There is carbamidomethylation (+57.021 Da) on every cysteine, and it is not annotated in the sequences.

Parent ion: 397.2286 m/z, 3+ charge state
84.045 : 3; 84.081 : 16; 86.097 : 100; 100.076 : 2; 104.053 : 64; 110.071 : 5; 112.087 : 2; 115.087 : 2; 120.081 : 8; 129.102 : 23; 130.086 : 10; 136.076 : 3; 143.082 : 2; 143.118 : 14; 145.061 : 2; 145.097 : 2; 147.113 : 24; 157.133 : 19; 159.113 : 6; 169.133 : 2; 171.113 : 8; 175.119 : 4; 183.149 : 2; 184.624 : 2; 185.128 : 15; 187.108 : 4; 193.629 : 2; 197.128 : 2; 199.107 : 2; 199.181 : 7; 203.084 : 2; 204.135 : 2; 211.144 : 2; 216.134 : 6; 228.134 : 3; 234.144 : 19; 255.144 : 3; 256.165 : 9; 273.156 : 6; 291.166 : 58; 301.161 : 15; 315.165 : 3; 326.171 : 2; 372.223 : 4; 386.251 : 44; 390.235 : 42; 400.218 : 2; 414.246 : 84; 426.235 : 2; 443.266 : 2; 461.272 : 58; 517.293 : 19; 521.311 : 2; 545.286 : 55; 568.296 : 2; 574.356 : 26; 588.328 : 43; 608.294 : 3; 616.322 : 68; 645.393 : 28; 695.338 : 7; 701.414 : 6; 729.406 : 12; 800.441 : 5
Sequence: RGSIMALAVGSK [0.99]
Calculated mass: 1188.6649 Da
Bond coverage: 10 of 11
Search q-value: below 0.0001
Organism: Mus musculus
Neutral mass: 1188.664 Da
Stretches of unproven order: G2-S3
Ions assigned:
mz,ion
84.081,immonium K-17
86.097,immonium L/I
104.053,immonium M
112.087,immonium R-17
129.102,y1-18
130.086,y1-17
143.118,AV-28 internal
145.061,GS internal
147.113,y1
157.133,AL-28 internal
171.113,AV internal
185.128,AL internal
187.108,y4-17^2+
203.084,MA internal
216.134,y2-18
228.134,AVG internal
234.144,y2
256.165,ALA internal
273.156,y3-18
291.166,y3
301.161,b3
315.165,AVGS internal
372.223,y4-18
386.251,a4
390.235,y4
414.246,b4
443.266,y5-18
461.272,y5
517.293,y11^2+
545.286,b5
574.356,y6
588.328,a6
616.322,b6
645.393,y7
701.414,a7
729.406,b7
800.441,b8

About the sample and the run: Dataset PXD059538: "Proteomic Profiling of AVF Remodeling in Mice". Taxonomy: Mus musculus. Sample conditions: material: inferior vena cava tissue; time: postoperative day 7. The protease used was trypsin. Instrument | Q Exactive HF.